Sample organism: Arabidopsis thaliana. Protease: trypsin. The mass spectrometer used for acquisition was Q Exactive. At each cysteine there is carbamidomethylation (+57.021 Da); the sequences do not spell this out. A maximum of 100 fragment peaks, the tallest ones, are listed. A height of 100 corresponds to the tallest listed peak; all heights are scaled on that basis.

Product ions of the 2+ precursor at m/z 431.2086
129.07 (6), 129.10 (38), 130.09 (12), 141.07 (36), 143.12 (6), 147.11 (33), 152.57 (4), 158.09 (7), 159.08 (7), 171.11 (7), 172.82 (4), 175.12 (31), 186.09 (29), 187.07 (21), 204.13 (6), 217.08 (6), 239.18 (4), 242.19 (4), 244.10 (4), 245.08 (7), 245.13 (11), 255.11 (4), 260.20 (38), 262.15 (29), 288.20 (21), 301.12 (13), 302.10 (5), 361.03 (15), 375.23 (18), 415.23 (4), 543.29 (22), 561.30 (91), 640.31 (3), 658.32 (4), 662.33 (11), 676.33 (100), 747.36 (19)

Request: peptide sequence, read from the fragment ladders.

The precursor m/z of 431.2086 at charge 2+ translates to a neutral mass of 860.403 Da.

With water plus a proton (19.018) as the starting point, the y ladder from the C-terminus reads:
y1 175.12: +156.10 = R
y2 262.15: +87.03 = S
y3 375.23: +113.08 = L/I
y(n) 561.30: +186.07 = a gap that may be W, or A + D, or E + G (this step gives no order)
y(n) 676.33: +115.03 = D
y(n) 747.36: +71.03 = A
Subtracting the last y ion from MH+: 114.05 = possibly N, or G + G

b series, reading in from the N-terminus, initial value a proton (1.007):
b(n) 186.09: +185.08 = a gap that may be A + N, or G + Q (this step gives no order)
b(n) 301.12: +115.03 = D

So far the sequence reads <gap 114.05>AD<gap 186.07>LSR, with masses in place of the unread parts. L stands for leucine or isoleucine, which have the same mass.

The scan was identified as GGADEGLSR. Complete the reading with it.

GG accounts for the 114.05 gap (calc. 114.043).
EG accounts for the 186.07 gap (calc. 186.064).
Calculated mass 860.399 Da; observed 860.403 Da.

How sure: very strong
Peaks accounted for: [(175.12, "y(1)"), (262.15, "y(2)"), (375.23, "y(3)"), (561.30, "y(5)"), (676.33, "y(6)"), (747.36, "y(7)"), (186.09, "b(3)"), (301.12, "b(4)"), (245.13, "y(2)-NH3"), (415.23, "y(4)-NH3"), (543.29, "y(5)-H2O"), (658.32, "y(6)-H2O"), (158.09, "a(3)"), (129.07, "internal-GA"), (143.12, "internal-GL-CO"), (159.08, "internal-AD-CO"), (171.11, "internal-GL"), (187.07, "internal-AD"), (217.08, "internal-DE-CO"), (244.10, "internal-GAD"), (245.08, "internal-DE"), (302.10, "internal-DEG")]